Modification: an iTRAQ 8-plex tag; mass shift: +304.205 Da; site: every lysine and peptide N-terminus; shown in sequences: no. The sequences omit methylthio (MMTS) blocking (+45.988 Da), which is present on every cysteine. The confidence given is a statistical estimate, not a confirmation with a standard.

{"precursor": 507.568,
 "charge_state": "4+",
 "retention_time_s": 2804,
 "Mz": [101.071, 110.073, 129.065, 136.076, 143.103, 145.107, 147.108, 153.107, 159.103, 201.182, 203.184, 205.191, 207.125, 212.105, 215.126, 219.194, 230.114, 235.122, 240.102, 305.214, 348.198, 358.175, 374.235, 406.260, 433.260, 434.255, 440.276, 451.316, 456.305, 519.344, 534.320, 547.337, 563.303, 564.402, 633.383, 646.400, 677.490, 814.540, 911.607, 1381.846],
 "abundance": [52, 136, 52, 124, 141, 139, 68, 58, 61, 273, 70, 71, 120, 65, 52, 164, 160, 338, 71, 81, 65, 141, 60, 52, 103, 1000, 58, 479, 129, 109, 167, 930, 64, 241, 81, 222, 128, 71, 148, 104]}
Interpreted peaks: 101.071 (Q immonium); 110.073 (H immonium); 230.114 (int(TQ)); 305.214 (cleaved tag); 406.260 (a1+); 434.255 (b1+); 451.316 (y1+); 456.305 (y5++); 519.344 (a2+); 547.337 (b2+); 564.402 (y2+); 646.400 (b3+); 677.490 (y3+); 814.540 (y4+); 911.607 (y5+); 1381.846 (y9+)
Call: ELVTQQLPHLLK (very high)
Modifications: only the fixed ones
Formula: C79[13C]14H159N23[15N]2O24
Theoretical neutral mass: 2026.2400 Da
Backbone bonds with an ion: 8 of 11
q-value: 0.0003
Protein match: Protein S100-A13 (S100A13, Q99584)
Residues the ladder does not order: T4-L7

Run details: The sample material stems from Homo sapiens. Conditions of this sample: strain: Calu-3; material: cells. Protein digestion was performed with trypsin. The spectra were recorded on TripleTOF 5600.